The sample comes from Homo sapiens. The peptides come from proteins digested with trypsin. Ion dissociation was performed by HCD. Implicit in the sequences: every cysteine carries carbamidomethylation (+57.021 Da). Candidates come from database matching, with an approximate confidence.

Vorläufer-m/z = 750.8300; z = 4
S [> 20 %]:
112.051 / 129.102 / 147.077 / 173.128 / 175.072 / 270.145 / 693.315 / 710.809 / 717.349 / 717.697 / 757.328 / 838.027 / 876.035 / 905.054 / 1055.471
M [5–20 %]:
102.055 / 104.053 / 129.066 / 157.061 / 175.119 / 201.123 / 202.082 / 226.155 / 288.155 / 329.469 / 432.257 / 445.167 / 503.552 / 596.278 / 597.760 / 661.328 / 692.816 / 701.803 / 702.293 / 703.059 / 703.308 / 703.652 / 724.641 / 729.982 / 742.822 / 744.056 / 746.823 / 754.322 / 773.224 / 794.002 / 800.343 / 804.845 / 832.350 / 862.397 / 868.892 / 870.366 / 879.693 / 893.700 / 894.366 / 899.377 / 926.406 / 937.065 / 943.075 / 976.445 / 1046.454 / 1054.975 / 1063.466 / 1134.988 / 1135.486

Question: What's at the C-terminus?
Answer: The residue is lysine (K).

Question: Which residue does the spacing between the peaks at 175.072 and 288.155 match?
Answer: A difference of 113.083 is observed; it matches leucine or isoleucine (L/I), residue mass 113.084.

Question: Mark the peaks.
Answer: 432.257 y3 +ERK; 661.328 y5 +ND; 862.397 y7 +SN; 976.445 y8 +N; 1063.466 y9 +S; 597.760 y10^2 +M; 710.809 y12^2 +PE; 754.322 y13^2 +S; 804.845 y14^2 +T; 868.892 y15^2 +K; 926.406 y16^2 +D; 1054.975 y19^2 +GSL; 703.652 y19^3; 1134.988 y20^2 +C; 838.027 y22^3 +NE; 876.035 y23^3 +N; 905.054 y24^3 +S; 175.072 b2 +SS; 288.155 b3 +L; 129.102 y1-H2O; 1046.454 y9-NH3; 701.803 y12-H2O^2; 702.293 y12-NH3^2; 157.061 b2-H2O; 270.145 b3-H2O; 147.077 a2; 173.128 internal SL-CO; 201.123 internal SL; 202.082 internal SN; 445.167 internal SNNE; 102.055 imm. E; 104.053 imm. M; 1055.471 y19^2+i

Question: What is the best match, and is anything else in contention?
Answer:
- SSLSNNECGSLDKTSPEMSNSNNDERK [0.99]